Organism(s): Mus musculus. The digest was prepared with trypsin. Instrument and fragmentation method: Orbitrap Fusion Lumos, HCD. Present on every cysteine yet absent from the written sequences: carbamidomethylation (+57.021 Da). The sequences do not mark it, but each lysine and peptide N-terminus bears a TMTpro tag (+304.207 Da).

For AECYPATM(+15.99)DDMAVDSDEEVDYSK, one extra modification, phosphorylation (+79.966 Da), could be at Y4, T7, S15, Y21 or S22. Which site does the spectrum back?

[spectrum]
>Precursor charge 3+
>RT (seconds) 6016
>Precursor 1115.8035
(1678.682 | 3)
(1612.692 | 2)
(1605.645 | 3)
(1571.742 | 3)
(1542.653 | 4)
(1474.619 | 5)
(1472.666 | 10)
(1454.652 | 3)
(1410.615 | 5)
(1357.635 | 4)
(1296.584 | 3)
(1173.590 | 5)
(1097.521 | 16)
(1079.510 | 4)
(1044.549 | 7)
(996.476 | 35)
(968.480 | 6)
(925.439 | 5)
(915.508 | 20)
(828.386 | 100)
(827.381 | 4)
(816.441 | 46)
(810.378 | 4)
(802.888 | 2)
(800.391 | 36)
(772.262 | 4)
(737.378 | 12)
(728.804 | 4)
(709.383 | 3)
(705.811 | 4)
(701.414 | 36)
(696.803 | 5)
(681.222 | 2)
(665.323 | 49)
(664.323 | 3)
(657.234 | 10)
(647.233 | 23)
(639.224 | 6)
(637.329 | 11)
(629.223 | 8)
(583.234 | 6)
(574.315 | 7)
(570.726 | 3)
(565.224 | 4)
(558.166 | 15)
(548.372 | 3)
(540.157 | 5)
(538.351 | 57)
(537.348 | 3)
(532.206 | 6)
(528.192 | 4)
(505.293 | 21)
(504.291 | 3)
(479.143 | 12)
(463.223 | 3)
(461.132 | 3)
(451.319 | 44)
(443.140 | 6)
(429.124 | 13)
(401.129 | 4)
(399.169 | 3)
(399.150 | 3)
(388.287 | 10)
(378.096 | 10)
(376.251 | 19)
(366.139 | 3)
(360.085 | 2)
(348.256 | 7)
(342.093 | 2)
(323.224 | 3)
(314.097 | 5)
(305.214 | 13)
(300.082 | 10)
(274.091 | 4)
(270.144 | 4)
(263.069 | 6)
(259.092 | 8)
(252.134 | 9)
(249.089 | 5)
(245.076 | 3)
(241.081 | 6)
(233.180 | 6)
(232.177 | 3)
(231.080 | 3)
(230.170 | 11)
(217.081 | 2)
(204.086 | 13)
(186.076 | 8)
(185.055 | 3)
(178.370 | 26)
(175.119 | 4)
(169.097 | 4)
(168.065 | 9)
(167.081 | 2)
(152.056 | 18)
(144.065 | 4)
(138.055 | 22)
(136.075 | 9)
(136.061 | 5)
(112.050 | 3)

The modification lies on S15, hence AECYPATM(+15.99)DDMAVDS(+79.97)DEEVDYSK. Evidence: y3 at 701.414, y4 at 816.441 and y5 at 915.508. Fits S15. Does not fit Y21. Ion(s) y2 at 538.351, y3 at 701.414 and y4 at 816.441: match for S15, no match for S22. The ion evidence from b7 at 1097.521, b10 at 1474.619 and b11 at 1605.645 matches a modified S15 and not a modification on T7.

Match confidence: 90%
Not ruled out: AECYPATMDDM(+15.99)AVDS(+79.97)DEEVDYSK 10%
Ion assignments (best match): 451.319 y1 +K, 538.351 y2 +S, 701.414 y3 +Y, 816.441 y4 +D, 915.508 y5 +V, 1044.549 y6 +E, 1173.590 y7 +E, 376.251 b1 +A, 505.293 b2 +E, 665.323 b3 +C, 828.386 b4 +Y, 925.439 b5 +P, 996.476 b6 +A, 1097.521 b7 +T, 1474.619 b10 +M(+15.99)DD, 1605.645 b11 +M, 1357.635 y9-H3PO4, 1472.666 y10-H3PO4, 1571.742 y11-H3PO4, 810.378 b4-H2O, 1079.510 b7-H2O, 1410.615 b10-CH4SO, 1612.692 b12-CH4SO, 348.256 a1, 637.329 a3, 800.391 a4, 968.480 a6, 169.097 internal PA, 217.081 internal DE-CO, 231.080 internal TM(+15.99)-H2O, 241.081 internal EE-H2O, 245.076 internal DE, 249.089 internal TM(+15.99), 252.134 internal PAT-H2O, 259.092 internal EE, 263.069 internal M(+15.99)D, 270.144 internal PAT, 378.096 internal M(+15.99)DD, 479.143 internal TM(+15.99)DD, 532.206 internal PATM(+15.99)D, 647.233 internal PATM(+15.99)DD, 136.075 imm. Y, 305.214 intact tag